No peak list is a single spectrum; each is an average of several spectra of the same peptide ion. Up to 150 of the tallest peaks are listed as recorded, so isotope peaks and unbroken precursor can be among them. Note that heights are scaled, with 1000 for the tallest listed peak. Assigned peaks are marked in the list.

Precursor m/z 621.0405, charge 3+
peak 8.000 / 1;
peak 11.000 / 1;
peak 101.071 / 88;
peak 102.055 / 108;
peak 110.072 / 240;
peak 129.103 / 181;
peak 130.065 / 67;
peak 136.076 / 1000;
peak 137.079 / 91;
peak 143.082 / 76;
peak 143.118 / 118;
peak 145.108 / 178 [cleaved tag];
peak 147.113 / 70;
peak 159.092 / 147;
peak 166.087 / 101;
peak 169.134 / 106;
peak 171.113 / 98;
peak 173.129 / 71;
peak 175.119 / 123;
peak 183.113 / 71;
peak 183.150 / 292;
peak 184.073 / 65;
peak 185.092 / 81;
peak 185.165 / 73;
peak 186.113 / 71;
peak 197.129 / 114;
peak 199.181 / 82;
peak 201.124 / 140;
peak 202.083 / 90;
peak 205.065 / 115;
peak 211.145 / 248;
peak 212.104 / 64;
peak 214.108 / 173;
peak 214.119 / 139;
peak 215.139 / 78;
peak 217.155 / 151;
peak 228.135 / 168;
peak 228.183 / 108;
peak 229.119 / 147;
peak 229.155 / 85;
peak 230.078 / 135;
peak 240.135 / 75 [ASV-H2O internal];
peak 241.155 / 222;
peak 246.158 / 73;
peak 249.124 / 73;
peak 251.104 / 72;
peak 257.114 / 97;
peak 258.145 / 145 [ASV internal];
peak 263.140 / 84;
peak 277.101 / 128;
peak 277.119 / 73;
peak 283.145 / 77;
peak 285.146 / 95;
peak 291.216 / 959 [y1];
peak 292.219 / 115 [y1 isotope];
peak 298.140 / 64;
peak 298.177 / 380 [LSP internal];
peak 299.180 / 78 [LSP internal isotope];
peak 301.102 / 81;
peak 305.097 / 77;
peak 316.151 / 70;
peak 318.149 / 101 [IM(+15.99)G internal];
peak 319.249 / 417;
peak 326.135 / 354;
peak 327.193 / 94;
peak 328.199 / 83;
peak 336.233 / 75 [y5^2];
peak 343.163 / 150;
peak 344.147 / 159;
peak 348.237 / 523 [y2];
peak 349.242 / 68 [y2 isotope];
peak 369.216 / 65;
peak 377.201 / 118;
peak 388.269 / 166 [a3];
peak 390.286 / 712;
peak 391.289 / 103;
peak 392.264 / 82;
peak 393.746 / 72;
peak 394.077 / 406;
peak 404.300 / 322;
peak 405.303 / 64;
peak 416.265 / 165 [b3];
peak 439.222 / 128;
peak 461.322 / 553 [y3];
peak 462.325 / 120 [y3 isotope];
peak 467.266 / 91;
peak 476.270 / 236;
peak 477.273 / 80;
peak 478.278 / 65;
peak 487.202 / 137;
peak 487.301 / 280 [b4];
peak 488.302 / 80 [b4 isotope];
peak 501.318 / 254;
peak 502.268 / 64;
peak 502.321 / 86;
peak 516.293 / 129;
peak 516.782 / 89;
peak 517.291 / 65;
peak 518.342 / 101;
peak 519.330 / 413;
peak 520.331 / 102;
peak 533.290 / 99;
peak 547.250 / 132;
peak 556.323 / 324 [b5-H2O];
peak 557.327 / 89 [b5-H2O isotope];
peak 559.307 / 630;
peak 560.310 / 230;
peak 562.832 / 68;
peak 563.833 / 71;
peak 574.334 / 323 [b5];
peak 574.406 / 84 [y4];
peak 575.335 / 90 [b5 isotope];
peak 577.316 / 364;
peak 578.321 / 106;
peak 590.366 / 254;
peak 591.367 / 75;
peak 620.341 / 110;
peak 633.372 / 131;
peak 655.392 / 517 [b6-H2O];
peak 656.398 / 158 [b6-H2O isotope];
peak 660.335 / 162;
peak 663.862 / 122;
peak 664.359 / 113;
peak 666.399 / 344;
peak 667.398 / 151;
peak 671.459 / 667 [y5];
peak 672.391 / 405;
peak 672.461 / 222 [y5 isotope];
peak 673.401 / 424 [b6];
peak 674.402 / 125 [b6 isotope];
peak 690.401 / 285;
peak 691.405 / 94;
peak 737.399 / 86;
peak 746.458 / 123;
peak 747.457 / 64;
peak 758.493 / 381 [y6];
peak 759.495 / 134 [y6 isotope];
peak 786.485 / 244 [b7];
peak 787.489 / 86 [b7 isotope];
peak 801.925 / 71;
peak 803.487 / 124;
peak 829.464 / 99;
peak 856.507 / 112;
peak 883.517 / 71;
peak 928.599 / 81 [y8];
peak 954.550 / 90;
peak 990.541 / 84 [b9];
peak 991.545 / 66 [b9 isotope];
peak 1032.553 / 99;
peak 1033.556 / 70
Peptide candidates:
1) (+144.10)-SALASVIM(+15.99)GLSPILGK(+144.10), 99%
Modifications: an iTRAQ 4-plex tag on the N-terminus, oxidation on M8 and an iTRAQ 4-plex tag on K16 | Explained intensity: 33% | Cleavages seen: 13 of 15 | Stretches of unproven order: S1-L3

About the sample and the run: Material from Plasmodium falciparum was analysed. Acquired with HCD fragmentation.